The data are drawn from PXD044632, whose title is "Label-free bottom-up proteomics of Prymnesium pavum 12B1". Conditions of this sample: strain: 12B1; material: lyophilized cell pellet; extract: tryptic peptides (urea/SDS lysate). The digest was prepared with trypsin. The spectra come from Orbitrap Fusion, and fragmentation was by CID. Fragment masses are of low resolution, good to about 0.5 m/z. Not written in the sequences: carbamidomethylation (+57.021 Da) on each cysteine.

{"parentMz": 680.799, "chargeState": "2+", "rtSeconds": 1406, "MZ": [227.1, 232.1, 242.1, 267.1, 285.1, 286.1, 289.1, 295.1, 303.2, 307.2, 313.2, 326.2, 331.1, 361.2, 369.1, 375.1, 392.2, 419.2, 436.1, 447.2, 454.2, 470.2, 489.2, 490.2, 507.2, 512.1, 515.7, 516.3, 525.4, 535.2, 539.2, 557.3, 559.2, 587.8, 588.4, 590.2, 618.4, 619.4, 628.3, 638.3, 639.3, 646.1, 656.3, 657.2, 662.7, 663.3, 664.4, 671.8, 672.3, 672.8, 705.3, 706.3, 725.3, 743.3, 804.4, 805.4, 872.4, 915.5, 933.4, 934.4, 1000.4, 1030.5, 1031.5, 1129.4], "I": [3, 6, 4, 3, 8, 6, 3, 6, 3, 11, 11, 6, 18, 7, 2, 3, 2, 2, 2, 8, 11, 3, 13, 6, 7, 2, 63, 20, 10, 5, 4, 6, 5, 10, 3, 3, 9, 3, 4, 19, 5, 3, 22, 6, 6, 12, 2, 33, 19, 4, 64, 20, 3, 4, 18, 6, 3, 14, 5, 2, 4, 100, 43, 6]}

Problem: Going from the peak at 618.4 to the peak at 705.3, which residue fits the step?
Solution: The two peaks differ by 86.9; this matches serine (S), residue mass 87.0.

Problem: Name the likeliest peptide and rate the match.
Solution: {"ADGSPEVSEQEGR": 0.99}

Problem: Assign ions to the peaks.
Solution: 232.1 y2, 303.2 a4, 313.2 b4-H2O, 331.1 b4, 361.2 y3, 489.2 y4, 490.2 y4 iso1, 515.7 y9++, 539.2 b6-H2O, 557.3 b6, 587.8 y11++, 618.4 y5, 619.4 y5 iso1, 628.3 a7, 638.3 b7-H2O, 639.3 b7-H2O iso1, 656.3 b7, 657.2 b7 iso1, 671.8 prec-H2O++, 705.3 y6, 706.3 y6 iso1, 725.3 b8-H2O, 743.3 b8, 804.4 y7, 805.4 y7 iso1, 872.4 b9, 915.5 y8-H2O, 933.4 y8, 934.4 y8 iso1, 1000.4 b10, 1030.5 y9, 1031.5 y9 iso1, 1129.4 b11

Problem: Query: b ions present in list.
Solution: b4, b6, b7, b8, b9, b10 and b11.

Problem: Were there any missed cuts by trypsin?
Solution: The peptide contains none.

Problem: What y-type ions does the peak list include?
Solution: y2, y3, y4, y5, y6, y7, y8, y9 and y11.